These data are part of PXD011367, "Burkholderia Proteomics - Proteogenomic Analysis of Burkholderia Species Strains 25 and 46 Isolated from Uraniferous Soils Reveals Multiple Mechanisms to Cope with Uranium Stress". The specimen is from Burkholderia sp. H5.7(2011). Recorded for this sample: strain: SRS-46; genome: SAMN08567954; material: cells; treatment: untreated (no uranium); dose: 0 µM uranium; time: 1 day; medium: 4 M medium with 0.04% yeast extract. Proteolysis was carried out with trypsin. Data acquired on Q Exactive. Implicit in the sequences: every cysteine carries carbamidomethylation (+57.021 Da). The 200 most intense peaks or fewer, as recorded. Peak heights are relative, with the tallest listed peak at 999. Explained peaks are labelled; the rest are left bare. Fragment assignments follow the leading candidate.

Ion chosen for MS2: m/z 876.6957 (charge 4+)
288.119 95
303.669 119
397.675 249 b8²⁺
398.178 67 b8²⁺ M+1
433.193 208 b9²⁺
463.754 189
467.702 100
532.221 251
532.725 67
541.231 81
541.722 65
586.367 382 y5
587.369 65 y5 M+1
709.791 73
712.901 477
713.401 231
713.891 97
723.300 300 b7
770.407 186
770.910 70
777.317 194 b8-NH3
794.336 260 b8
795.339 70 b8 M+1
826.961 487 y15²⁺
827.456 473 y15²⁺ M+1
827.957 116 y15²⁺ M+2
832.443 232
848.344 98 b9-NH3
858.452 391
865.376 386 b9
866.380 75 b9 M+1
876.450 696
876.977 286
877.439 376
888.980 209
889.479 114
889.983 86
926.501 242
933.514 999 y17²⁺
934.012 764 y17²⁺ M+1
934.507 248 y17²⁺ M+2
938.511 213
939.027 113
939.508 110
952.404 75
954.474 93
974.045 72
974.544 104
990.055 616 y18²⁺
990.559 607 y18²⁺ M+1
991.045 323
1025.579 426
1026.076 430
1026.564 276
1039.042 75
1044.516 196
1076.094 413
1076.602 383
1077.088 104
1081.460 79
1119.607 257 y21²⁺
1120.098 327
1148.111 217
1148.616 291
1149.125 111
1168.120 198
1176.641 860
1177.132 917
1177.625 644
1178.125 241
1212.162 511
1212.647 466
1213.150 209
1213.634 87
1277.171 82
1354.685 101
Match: QHAGEEAAAAGGESTTGINVVDNGVTRPLDLNALR - 0.60
Observed mass: 3502.754 Da